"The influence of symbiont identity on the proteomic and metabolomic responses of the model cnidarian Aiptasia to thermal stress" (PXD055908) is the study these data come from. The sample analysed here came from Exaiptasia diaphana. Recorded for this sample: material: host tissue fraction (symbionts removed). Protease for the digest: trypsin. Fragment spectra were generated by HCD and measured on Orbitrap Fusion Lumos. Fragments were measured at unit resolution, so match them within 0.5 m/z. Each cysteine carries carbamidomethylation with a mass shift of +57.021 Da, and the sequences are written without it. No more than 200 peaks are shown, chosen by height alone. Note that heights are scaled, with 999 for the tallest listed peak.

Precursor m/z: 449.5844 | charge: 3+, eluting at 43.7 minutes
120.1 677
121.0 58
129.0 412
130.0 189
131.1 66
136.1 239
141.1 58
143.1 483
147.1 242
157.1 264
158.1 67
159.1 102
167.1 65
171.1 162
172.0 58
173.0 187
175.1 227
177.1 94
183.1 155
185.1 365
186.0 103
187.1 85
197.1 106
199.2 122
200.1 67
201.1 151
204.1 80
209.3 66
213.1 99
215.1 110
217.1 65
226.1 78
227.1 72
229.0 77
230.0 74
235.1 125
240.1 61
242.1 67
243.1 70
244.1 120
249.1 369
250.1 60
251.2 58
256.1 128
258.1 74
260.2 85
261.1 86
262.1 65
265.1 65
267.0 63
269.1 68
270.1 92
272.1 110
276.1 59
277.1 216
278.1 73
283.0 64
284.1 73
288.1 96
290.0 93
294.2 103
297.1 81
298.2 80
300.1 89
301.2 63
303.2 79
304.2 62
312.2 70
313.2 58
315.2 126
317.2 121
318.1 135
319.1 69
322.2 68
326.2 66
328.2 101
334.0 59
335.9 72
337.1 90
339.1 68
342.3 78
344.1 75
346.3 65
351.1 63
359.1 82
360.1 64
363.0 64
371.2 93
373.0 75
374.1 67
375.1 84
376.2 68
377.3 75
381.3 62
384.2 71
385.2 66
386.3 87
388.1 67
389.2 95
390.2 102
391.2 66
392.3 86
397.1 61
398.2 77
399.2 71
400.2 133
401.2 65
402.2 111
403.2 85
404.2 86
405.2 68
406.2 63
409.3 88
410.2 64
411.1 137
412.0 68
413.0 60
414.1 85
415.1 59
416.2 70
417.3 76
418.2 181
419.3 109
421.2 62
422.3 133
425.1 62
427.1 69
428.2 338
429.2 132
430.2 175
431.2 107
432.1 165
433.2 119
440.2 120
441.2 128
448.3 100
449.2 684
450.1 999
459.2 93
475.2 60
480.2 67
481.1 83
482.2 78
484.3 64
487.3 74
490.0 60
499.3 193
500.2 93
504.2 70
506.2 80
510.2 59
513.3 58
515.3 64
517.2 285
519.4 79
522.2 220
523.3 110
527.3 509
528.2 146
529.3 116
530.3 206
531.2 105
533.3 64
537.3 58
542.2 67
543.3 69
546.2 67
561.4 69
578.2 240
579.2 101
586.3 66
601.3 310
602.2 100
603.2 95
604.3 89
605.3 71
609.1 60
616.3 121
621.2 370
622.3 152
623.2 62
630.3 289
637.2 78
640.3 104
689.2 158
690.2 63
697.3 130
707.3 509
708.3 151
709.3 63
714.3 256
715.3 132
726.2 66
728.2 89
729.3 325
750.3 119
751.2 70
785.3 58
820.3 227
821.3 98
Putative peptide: KADLVIECTGLK [firm]
Modifications: only the fixed ones
Calculated mass: 1345.7275 Da
Precursor error: +2.8 ppm
Intensity explained: 18%
Cleavages seen: 9 of 11
Protein: Ferroptosis suppressor protein 1 (A0A913X675)
Taxon: Exaiptasia diaphana
Observed mass: 1345.731 Da
Order taken from the database: K1-D3
Interpreted peaks: 147.1 (y1), 260.2 (y2), 317.2 (y3), 418.2 (y4), 578.2 (y5), 707.3 (y6), 820.3 (y7), 517.2 (y9^2), 428.2 (b4), 527.3 (b5), 601.3 (b11^2), 129.0 (y1-H2O), 400.2 (y4-H2O or a4), 411.1 (b4-NH3 or y7^2), 429.2 (b4 13C), 528.2 (b5 13C), 579.2 (y5 13C), 708.3 (y6 13C), 821.3 (y7 13C)